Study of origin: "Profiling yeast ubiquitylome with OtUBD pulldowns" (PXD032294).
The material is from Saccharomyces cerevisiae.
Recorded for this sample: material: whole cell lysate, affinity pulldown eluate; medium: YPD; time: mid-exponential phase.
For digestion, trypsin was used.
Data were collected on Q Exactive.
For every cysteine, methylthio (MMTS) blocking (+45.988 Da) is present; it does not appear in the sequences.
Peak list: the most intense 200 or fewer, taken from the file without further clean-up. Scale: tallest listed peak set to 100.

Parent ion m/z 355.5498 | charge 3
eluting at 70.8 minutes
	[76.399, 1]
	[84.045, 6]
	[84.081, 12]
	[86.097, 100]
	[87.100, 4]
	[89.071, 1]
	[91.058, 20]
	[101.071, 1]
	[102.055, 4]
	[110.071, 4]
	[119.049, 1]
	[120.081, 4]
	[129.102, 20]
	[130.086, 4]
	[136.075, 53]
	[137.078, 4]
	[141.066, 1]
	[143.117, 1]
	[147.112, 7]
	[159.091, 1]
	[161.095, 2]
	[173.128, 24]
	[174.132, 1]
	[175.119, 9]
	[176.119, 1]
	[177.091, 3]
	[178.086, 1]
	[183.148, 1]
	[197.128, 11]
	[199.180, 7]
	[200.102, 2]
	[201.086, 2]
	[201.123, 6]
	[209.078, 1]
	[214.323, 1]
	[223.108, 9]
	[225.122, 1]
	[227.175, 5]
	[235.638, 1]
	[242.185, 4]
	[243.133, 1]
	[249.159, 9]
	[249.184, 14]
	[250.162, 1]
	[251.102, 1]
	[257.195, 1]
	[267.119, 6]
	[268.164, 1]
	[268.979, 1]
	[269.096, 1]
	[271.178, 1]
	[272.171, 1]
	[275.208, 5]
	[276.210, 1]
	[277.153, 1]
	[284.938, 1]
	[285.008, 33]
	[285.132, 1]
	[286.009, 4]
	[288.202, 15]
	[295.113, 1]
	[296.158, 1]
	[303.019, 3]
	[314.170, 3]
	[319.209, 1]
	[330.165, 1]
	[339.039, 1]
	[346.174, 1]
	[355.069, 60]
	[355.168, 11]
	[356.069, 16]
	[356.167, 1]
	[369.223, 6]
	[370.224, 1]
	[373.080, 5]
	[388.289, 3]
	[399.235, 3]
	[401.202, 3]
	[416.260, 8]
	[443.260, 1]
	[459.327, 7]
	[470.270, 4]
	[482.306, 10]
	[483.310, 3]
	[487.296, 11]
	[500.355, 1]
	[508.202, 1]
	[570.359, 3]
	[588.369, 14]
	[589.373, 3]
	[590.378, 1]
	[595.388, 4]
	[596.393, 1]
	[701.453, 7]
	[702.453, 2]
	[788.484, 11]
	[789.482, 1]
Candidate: IYSIEALKK (confident)
PTMs: none
Elemental formula: C50H85N11O14
Precursor error: -0.2 ppm
Intensity explained: 52%
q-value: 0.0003
Source protein: Geranylgeranyl transferase type-2 subunit alpha (BET4, Q00618)
Species: Saccharomyces cerevisiae
Precursor neutral mass: 1063.628 Da
Annotated peaks:
86.10 L/I immonium
136.08 Y immonium
173.13 int SI-CO
129.10 y1-H2O+
588.37 y5+
84.08 K-NH3 immonium
788.48 y7+
223.11 int YS-CO
249.16 a2+
701.45 y6+
459.33 y4+
147.11 y1+
84.05 E-H2O immonium
201.12 int SI
275.21 y2+
87.10 L/I immonium M+1
137.08 Y immonium M+1
102.06 E immonium
130.09 y1-NH3+
242.19 int LK
570.36 y5-H2O+
314.17 int IEA
589.37 y5+ M+1
388.29 y3+
401.20 int SIEA
702.45 y6+ M+1
201.09 int EA
250.16 a2+ M+1
251.10 int YS
243.13 int IE
296.16 int IEA-H2O
277.15 b2+
346.17 b3-H2O+
789.48 y7+ M+1
330.17 int SIE
276.21 y2+ M+1
257.20 y2-H2O+
174.13 int SI-CO M+1
590.38 y5+ M+2
225.12 int IE-H2O